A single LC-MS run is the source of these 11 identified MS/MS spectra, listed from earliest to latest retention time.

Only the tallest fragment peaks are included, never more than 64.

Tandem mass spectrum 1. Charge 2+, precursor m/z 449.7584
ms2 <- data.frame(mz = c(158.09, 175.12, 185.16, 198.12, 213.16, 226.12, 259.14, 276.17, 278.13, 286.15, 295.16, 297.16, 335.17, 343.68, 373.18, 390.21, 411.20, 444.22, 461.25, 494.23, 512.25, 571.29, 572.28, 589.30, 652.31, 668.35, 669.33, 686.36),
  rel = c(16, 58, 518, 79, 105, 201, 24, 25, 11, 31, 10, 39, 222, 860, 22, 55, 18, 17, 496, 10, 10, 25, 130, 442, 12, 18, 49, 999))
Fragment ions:
y1	175.12
y2	276.17
y3	390.21
y4	461.25
y5	589.30
y5++	295.16
y6	686.36
y6++	343.68
b2	213.16
y1-NH3	158.09
y2-NH3	259.14
y3-NH3	373.18
y4-NH3	444.22
y5-H2O	571.29
y5-NH3	572.28
y5-H2O++	286.15
y6-H2O	668.35
y6-NH3	669.33
y6-NH3++	335.17
a2	185.16
internal PQ-CO	198.12
internal PQ	226.12
internal PQA	297.16
internal PQAN	411.20
internal PQANT	512.25
Putative IDs:
* VIPQANTR	0.99
Theoretical neutral mass: 897.5032 Da
Protein's organism: Ruegeria pomeroyi
Measured neutral mass: 897.502 Da

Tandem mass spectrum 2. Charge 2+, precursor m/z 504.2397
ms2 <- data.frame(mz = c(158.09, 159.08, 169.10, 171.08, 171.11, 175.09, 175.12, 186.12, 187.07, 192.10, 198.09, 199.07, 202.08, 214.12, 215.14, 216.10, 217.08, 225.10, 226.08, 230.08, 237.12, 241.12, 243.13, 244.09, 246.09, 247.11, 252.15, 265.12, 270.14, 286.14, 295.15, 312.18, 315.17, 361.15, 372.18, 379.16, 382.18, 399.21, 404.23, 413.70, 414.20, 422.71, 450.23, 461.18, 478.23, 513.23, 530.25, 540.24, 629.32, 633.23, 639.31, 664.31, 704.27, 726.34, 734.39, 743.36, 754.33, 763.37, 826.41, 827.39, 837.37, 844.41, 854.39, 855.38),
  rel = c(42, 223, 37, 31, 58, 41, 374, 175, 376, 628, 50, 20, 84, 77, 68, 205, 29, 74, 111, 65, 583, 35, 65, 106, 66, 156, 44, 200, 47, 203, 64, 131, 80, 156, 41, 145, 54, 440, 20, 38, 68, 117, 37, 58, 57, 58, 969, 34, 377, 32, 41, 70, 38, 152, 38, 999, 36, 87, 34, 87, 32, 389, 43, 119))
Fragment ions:
y1	175.12
y2	312.18
y3	399.21
y4	530.25
y5	629.32
y5++	315.17
y6	743.36
y6++	372.18
y7	844.41
y7++	422.71
b2	265.12
b3	379.16
b4	478.23
y1-NH3	158.09
y2-NH3	295.15
y3-NH3	382.18
y4-NH3	513.23
y6-NH3	726.34
y7-H2O++	413.70
y7-NH3++	414.20
b2-H2O	247.11
b3-H2O	361.15
a2	237.12
a4	450.23
internal NV-CO	186.12
internal TN-H2O	198.09
internal NV	214.12
internal TN	216.10
internal SH	225.10
Putative IDs:
* YTNVMSHR	0.99
Theoretical neutral mass: 1006.4654 Da
Protein's organism: Ruegeria pomeroyi
Measured neutral mass: 1006.465 Da

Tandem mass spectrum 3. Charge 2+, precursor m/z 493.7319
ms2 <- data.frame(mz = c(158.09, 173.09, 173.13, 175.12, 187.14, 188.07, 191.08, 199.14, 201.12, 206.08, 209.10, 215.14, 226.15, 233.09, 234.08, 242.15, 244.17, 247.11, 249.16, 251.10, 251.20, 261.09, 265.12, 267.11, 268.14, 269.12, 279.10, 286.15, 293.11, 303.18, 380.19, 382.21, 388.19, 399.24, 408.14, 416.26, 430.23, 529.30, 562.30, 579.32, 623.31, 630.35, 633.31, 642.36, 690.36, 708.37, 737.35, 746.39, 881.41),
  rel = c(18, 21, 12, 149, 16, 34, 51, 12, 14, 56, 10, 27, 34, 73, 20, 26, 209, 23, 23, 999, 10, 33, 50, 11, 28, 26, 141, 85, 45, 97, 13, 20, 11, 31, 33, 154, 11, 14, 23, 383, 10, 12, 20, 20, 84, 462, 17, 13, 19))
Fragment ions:
y1	175.12
y2	303.18
y3	416.26
y4	579.32
y5	708.37
b2	279.10
b3	408.14
y1-NH3	158.09
y2-NH3	286.15
y3-NH3	399.24
y4-NH3	562.30
y5-H2O	690.36
b2-H2O	261.09
a2	251.10
internal LQ	242.15
internal YE-CO	265.12
internal YE	293.11
Putative IDs:
* DYEYLQR	0.99
Theoretical neutral mass: 985.4505 Da
Protein's organism: Ruegeria pomeroyi
Measured neutral mass: 985.449 Da

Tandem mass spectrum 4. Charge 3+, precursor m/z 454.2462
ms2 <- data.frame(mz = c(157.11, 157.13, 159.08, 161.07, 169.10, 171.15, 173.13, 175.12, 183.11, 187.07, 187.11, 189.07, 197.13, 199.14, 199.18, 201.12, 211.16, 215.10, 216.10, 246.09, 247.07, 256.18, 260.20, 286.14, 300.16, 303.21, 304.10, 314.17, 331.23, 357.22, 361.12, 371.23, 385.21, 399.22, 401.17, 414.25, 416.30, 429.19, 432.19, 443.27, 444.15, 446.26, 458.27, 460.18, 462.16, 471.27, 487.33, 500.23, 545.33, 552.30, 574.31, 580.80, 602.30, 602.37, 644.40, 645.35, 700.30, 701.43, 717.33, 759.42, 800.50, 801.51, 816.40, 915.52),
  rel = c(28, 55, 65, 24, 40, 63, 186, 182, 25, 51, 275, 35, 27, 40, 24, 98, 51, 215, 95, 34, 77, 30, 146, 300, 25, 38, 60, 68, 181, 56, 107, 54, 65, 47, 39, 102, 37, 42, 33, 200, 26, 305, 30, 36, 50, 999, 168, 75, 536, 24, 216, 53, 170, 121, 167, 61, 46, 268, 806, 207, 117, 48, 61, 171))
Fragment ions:
y1	175.12
y2	303.21
y3	416.30
y4	487.33
y6	701.43
y7	800.50
y8	915.52
y8++	458.27
y10++	552.30
y11++	580.80
b2	201.12
y1-H2O	157.11
b2-H2O	183.11
a2	173.13
Putative IDs:
* VTGGMDVVDAIKR	0.99
Theoretical neutral mass: 1359.7180 Da
Protein's organism: Ruegeria pomeroyi
Measured neutral mass: 1359.717 Da

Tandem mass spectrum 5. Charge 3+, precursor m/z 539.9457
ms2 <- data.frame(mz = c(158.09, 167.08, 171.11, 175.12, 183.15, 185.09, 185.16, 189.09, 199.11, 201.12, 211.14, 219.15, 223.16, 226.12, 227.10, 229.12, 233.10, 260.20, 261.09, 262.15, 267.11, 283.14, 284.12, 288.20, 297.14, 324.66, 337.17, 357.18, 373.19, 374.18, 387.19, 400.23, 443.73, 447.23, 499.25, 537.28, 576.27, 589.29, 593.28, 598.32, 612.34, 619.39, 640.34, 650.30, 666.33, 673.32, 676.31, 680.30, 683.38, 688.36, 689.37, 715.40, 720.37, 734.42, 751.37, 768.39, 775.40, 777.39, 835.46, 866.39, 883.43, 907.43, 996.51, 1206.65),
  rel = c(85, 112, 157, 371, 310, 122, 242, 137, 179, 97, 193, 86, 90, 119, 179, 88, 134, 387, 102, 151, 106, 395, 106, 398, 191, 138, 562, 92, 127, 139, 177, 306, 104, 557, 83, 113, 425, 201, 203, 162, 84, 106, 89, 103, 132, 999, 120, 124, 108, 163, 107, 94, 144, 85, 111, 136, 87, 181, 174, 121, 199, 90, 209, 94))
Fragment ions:
y1	175.12
y5	447.23
y6	576.27
y7	673.32
y7++	337.17
y9	907.43
b2	171.11
b6	598.32
y1-NH3	158.09
y15-NH3++	751.37
internal PEG	284.12
internal VEQ	357.18
Putative IDs:
* VAVEQALAYPEGSAGR	0.90
Theoretical neutral mass: 1616.8158 Da
Protein's organism: Ruegeria pomeroyi
Measured neutral mass: 1616.815 Da

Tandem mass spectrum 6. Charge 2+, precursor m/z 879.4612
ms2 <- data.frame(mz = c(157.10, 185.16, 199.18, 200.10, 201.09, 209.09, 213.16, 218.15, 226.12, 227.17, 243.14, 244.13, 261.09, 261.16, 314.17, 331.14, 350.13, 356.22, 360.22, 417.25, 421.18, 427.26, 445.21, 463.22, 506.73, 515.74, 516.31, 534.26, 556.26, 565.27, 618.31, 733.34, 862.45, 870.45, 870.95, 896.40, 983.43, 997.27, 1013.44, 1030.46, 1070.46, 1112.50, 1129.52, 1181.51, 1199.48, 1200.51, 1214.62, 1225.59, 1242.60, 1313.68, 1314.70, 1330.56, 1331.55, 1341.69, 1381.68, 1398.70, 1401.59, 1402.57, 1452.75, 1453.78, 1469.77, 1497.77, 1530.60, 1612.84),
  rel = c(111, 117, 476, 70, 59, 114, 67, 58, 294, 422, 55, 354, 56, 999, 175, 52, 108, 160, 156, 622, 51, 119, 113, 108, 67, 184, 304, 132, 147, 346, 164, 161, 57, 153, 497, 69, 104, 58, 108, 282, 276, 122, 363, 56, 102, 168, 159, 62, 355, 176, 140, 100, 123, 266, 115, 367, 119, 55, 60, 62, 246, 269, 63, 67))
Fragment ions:
y2	261.16
y3	360.22
y4	417.25
y5	516.31
y12	1314.70
b2	200.10
b3	331.14
b9	1030.46
b9++	515.74
b10	1129.52
b10++	565.27
b11	1242.60
b12	1341.69
b13	1398.70
b14	1497.77
y2-NH3	244.13
y15-NH3	1612.84
b9-NH3	1013.44
b9-H2O++	506.73
b10-NH3	1112.50
b10-H2O++	556.26
b11-NH3	1225.59
b13-NH3	1381.68
a11	1214.62
a12	1313.68
a14	1469.77
prec-H2O++	870.45
prec-NH3++	870.95
internal VG	157.10
internal VI-CO	185.16
internal VI	213.16
Putative IDs:
* QAMIDRGEEVIVGVNK	0.99
Theoretical neutral mass: 1756.9142 Da
Protein's organism: Ruegeria pomeroyi
Measured neutral mass: 1756.908 Da
Probable co-eluting peptide: ILEAMESSYDADDVAK, charge 2, m/z 878.90; its peaks: y2 218.15, b2 227.17, b3 356.22, b4 427.26, y6 618.31, y7 733.34, y8 896.40, y9 983.43, y10 1070.46

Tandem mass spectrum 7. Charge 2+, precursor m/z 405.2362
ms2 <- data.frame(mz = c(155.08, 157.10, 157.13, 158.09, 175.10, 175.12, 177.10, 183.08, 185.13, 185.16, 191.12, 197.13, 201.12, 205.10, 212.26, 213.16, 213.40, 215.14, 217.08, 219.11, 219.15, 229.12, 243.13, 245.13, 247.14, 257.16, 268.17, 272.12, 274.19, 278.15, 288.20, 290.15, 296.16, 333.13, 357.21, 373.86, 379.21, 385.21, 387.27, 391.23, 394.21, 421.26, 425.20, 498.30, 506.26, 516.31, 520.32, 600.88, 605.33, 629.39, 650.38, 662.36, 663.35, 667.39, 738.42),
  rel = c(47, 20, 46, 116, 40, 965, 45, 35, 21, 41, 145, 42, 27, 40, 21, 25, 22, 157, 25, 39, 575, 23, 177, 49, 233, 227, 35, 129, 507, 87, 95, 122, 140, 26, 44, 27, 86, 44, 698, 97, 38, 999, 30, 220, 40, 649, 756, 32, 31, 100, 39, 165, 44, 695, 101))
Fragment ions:
y1	175.12
y2	274.19
y3	421.26
y4	520.32
y5	667.39
y6	738.42
b3	290.15
y1-NH3	158.09
y2-NH3	257.16
internal AF-CO	191.12
internal AF	219.11
internal FV-CO	219.15
internal FV	247.14
Putative IDs:
* AAFVFVR	0.99
Theoretical neutral mass: 808.4596 Da
Protein's organism: Ruegeria pomeroyi
Measured neutral mass: 808.458 Da
Probable co-eluting peptide: FGVDLMK, charge 2, m/z 405.21; its peaks: b2 205.10, y2 278.15, y3 391.23, y4 506.26, y5 605.33, y6 662.36

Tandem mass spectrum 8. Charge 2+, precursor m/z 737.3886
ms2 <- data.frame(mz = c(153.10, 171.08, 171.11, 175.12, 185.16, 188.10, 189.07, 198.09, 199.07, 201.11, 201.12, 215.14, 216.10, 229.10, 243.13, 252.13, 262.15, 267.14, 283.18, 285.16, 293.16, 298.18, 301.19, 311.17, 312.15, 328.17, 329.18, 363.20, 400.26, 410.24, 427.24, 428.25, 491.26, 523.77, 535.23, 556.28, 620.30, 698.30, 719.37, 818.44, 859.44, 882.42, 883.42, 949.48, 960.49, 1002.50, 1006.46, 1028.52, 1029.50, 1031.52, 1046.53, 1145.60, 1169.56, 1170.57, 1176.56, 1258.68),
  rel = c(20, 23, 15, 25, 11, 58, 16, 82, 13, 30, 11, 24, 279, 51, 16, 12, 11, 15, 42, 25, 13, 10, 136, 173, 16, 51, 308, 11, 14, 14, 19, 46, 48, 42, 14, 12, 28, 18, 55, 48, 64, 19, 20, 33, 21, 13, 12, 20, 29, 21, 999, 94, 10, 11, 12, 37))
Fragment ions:
y1	175.12
y2	262.15
y8	859.44
y9	960.49
y10	1031.52
b2	243.13
b3-H2O	312.15
a2	215.14
Putative IDs:
* LESLATPGGIC[Carbamidomethyl]ISR	0.90
Theoretical neutral mass: 1472.7657 Da
Protein's organism: Ruegeria pomeroyi
Measured neutral mass: 1472.763 Da

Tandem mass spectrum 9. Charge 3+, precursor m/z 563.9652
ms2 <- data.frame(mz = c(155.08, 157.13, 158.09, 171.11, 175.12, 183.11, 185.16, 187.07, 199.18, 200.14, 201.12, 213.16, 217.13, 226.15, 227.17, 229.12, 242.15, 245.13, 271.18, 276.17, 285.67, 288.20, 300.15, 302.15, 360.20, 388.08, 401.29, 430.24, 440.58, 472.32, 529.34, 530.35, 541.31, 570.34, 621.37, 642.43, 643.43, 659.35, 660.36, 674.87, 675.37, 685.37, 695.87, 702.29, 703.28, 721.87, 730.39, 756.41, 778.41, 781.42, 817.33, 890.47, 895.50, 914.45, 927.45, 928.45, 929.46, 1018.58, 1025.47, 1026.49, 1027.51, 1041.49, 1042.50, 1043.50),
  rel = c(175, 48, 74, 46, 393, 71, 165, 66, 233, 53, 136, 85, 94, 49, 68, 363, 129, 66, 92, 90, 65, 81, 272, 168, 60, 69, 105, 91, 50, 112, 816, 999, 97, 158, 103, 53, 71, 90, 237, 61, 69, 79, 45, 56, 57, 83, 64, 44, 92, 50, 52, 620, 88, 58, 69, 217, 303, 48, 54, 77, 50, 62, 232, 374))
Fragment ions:
y1	175.12
y5	621.37
y8	890.47
y12++	660.36
y13++	695.87
b2	229.12
b3	300.15
y1-NH3	158.09
a2	201.12
internal PGF	302.15
internal PGFK	430.24
Putative IDs:
* LDAAPGFKPGDFVTVR	0.90
Theoretical neutral mass: 1688.8886 Da
Protein's organism: Ruegeria pomeroyi
Measured neutral mass: 1688.874 Da

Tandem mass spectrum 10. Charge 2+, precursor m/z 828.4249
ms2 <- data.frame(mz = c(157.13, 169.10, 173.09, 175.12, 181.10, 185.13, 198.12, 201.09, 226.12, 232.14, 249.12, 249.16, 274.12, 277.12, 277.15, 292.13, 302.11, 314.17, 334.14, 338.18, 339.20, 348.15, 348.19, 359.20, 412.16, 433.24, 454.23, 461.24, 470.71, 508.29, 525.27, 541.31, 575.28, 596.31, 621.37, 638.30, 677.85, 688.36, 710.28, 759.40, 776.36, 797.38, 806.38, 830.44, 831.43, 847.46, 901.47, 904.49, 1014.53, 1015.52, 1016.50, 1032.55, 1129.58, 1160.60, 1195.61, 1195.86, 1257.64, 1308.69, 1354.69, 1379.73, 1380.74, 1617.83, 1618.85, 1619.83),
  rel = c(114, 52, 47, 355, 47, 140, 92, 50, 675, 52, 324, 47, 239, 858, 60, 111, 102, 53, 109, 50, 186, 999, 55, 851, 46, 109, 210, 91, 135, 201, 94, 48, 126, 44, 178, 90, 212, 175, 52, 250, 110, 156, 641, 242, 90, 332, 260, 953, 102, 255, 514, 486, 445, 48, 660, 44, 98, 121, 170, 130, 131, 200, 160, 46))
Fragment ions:
y1	175.12
y2	338.18
y5	621.37
y7	847.46
y8	904.49
y9	1032.55
y10	1195.61
y11	1308.69
y12	1379.73
b2	277.12
b3	348.15
b4	461.24
y7-NH3	830.44
y9-H2O	1014.53
y9-NH3	1015.52
a2	249.12
a4	433.24
internal AL-CO	157.13
internal EA-CO	173.09
internal AL	185.13
internal EA	201.09
internal YQ	292.13
internal EAL	314.17
y12 M+1	1380.74
Putative IDs:
* FEALYQGPEIGLYR	0.99
Theoretical neutral mass: 1654.8355 Da
Protein's organism: Ruegeria pomeroyi
Measured neutral mass: 1654.835 Da
Probable co-eluting peptide: DWPQLDAAALTDPSR, charge 2, m/z 828.40; its peaks: b2 302.11, y3 359.20, y5 575.28, y6 688.36, y7 759.40, y9 901.47, y10 1016.50, y11 1129.58, y12 1257.64, y13 1354.69

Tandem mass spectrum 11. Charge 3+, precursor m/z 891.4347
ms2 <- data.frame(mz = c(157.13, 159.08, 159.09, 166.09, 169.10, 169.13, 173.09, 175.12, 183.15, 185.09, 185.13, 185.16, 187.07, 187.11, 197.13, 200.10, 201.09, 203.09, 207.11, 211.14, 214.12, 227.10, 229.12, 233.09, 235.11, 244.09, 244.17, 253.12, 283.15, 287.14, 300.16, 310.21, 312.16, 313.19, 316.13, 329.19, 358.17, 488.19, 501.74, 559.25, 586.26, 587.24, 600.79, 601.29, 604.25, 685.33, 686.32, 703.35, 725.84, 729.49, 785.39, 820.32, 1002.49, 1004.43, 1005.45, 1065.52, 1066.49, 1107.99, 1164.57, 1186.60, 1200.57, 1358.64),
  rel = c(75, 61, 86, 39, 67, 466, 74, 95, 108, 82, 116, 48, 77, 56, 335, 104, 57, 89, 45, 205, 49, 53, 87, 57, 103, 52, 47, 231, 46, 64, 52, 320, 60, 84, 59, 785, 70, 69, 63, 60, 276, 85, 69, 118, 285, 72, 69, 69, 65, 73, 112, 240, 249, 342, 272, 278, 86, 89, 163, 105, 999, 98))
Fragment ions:
y1	175.12
y3	329.19
y5	604.25
y7	820.32
y9	1004.43
y11	1200.57
y11++	600.79
y13	1358.64
b2	187.07
b7	703.35
b10	1002.49
b12	1186.60
b3-H2O	316.13
b6-H2O	586.26
b6-NH3	587.24
b7-H2O	685.33
b7-NH3	686.32
b8-NH3	785.39
a2	159.08
internal AL-CO	157.13
internal PV-CO	169.13
internal AT	173.09
internal AL	185.13
internal PV	197.13
internal AQ	200.10
internal EA	201.09
internal NV	214.12
internal VE	229.12
internal QGT	287.14
internal PVL	310.21
internal NVV	313.19
internal AQGT	358.17
Putative IDs:
* EGFGNVVVEALAQGTPVLATDC[Carbamidomethyl]DGPR	0.90
Theoretical neutral mass: 2671.2912 Da
Protein's organism: Ruegeria pomeroyi
Measured neutral mass: 2671.282 Da

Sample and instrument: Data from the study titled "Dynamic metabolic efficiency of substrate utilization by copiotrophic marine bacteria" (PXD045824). Species listed for the study: Alteromonas macleodii and Ruegeria pomeroyi DSS-3. The sample: strain: DSS-3; material: cells; medium: acetate. Digestion: trypsin. Instrument | Orbitrap Fusion.